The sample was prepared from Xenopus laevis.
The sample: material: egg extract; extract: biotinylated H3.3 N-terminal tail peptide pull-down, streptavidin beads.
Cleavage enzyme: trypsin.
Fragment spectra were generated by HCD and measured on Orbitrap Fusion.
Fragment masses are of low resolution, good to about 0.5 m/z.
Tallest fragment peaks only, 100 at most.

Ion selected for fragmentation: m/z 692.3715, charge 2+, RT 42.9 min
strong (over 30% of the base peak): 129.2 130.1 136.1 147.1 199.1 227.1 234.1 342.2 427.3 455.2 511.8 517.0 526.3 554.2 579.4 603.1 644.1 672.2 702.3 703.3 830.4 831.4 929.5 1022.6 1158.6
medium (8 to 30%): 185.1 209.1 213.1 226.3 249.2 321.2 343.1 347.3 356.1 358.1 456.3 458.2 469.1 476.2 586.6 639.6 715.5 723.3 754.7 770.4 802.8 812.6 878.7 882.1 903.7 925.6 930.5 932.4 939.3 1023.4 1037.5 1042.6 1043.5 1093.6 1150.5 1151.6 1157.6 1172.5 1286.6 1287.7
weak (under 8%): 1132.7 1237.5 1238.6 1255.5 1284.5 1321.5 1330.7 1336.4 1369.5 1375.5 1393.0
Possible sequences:
1. PEDLVKPEELSK	very high
Mods: none
Molecular formula: C61H102N14O22
Calculated mass: 1382.7293 Da
Error: -0.6 ppm
Labelled peaks: 147.1 y1 | 234.1 y2 | 347.3 y3 | 476.2 y4 | 702.3 y6 | 830.4 y7 | 929.5 y8 | 1042.6 y9 | 1157.6 y10 | 579.4 y10++ | 1286.6 y11 | 644.1 y11++ | 227.1 b2 | 342.2 b3 | 455.2 b4 | 554.2 b5 | 1037.5 b9 | 1150.5 b10 | 1237.5 b11 | 458.2 y4-H2O | 209.1 b2-H2O | 1132.7 b10-H2O | 199.1 a2 | 526.3 a5 | 456.3 b4 isotope | 703.3 y6 isotope | 831.4 y7 isotope | 930.5 y8 isotope | 1043.5 y9 isotope | 1287.7 y11 isotope